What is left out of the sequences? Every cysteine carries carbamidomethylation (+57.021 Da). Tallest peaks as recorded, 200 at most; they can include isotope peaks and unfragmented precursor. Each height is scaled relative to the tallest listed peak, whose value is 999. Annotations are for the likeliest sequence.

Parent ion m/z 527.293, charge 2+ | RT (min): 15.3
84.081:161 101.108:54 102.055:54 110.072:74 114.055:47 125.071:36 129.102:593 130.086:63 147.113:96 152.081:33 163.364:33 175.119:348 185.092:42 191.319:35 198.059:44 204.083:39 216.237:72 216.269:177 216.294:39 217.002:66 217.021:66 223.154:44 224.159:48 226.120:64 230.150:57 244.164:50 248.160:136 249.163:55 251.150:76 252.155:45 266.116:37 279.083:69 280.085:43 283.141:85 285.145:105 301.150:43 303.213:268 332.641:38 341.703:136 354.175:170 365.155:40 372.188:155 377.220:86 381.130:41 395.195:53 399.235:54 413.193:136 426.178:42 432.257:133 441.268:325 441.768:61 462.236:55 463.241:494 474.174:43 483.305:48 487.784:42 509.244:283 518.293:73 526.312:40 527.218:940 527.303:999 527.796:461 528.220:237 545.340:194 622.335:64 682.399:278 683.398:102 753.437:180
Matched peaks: immonium K-NH3 84.08; immonium K 101.11; immonium E 102.06; immonium H 110.07; y1 175.12; internal HI-CO 223.15; internal HI 251.15; b3-H2O 283.14; b3 301.15; y2 303.21; y5^2 341.70; b4-H2O 354.18; b4 372.19; y6^2 377.22; y3 432.26; y7^2 441.27; y7^2 13C 441.77; b5 509.24; prec-H2O^2 518.29; y4 545.34; b6 622.34; y5 682.40; y5 13C 683.40; y6 753.44
Match: GDKAHIEKR - confident
Mods: none
Chemical formula: C44H76N16O14
Calculated mass: 1052.5727 Da
Explained intensity: 37%
Protein's organism: Mus musculus
Measured neutral mass: 1052.571 Da
Stretches of unproven order: G1-D2

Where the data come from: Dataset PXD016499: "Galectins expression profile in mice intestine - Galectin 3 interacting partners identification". Sample organism: Mus musculus. For digestion, trypsin was used. The peptide ions were fragmented by HCD.